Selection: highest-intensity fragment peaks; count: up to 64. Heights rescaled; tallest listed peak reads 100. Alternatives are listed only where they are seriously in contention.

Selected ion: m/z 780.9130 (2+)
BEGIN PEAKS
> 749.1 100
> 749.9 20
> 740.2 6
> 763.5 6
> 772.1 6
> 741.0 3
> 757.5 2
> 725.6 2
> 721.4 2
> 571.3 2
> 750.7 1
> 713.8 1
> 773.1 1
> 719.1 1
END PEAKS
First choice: none found

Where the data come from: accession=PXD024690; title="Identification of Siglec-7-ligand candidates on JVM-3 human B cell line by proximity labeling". Taxonomy: Homo sapiens. Siglec-7-Fc/anti-FLAG-HRP proximity biotin-tyramide labeling of JVM-3 cells; streptavidin pull-down, short SDS-PAGE, in-gel trypsin digestion; LC-MS/MS on Orbitrap Elite. Experimental condition: strain: JVM-3; material: cells; treatment: Siglec-7-Fc bait; extract: streptavidin pull-down of proximity-biotinylated proteins. Proteins were digested with trypsin. MS instrument: LTQ Orbitrap Elite | fragmentation: CID. MS2 resolution: low (0.5 m/z tolerance).